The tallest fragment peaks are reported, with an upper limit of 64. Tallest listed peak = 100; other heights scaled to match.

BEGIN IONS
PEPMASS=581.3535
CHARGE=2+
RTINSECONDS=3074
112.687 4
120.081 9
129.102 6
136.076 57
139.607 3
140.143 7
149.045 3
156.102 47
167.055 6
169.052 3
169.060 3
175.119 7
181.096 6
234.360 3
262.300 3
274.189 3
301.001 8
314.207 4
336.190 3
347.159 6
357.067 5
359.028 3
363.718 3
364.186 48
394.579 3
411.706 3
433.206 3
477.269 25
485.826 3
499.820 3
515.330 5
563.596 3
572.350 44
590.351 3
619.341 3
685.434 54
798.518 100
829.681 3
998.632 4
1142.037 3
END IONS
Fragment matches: immonium Y = 136.076, y1 = 175.119, y2 = 274.189, internal-K(lac)L = 314.207, a2 = 336.190, b2-NH3 = 347.159, b2 = 364.186, b3 = 477.269, y9^2+ = 499.820, y5 = 515.330, y6 = 572.350, b4 = 590.351, y7 = 685.434, y8 = 798.518, y9 = 998.632
Candidate sequences: {"YK(lac)LIGGLAVR": 0.90}
Mods: lactylation on K2
Monoisotopic mass: 1160.6917 Da
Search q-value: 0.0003
Measured neutral mass: 1160.692 Da
Residues whose order the peaks leave open: G6-A8

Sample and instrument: This one is from Frankliniella sp. BIOUG14947-G11. The sample: material: whole insect; extract: anti-lactyllysine immunoaffinity enrichment. Digestion was done with trypsin. How were the spectra acquired? On Q Exactive HF, using HCD.